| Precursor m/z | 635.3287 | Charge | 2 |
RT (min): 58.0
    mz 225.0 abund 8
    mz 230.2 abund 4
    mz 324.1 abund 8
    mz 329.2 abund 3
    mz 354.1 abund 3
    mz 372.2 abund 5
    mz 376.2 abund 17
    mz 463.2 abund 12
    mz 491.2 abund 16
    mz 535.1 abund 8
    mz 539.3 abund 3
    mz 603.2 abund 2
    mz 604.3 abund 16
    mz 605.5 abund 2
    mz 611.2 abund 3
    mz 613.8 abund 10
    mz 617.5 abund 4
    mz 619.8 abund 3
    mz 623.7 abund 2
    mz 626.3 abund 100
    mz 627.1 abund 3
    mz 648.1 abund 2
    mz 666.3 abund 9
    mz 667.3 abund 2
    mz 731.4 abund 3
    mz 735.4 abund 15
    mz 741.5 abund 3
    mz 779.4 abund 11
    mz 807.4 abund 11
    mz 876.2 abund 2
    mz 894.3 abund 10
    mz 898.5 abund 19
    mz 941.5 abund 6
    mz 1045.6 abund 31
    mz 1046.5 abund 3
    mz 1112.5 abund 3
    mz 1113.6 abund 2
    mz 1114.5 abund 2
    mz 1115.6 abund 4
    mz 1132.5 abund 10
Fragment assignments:
376.2,y1+ +K(+229.16)
491.2,y2+ +D
604.3,y3+ +L
735.4,y4+ +M
898.5,y5+ +Y
1045.6,y6+ +F
1132.5,y7+ +S
225.0,b2+ +HS
372.2,b3+ +F
535.1,b4+ +Y
666.3,b5+ +M
779.4,b6+ +L
894.3,b7+ +D
1114.5,y7-H2O+
1115.6,y7-NH3+
354.1,b3-H2O+
626.3,parent-H2O++
605.5,y3+ M+1
667.3,b5+ M+1
1046.5,y6+ M+1
Leading candidate: HSFYMLDK(+229.16) 99%
Modifications: a TMT 6/10/11-plex tag on K8
Theoretical neutral mass: 1268.6426 Da
Precursor error: +0.2 ppm
Matched intensity: 77%
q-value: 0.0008
Protein match: Integrin alpha-1 (ITGA1, P56199)
Protein's organism: Homo sapiens
Observed mass: 1268.643 Da

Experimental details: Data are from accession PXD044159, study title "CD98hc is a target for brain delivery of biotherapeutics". This sample is of Homo sapiens origin. Cleaved with trypsin. The peptide ions were fragmented by CID; the mass spectrometer was Orbitrap Fusion. Expect fragment mass errors of up to 0.5 m/z.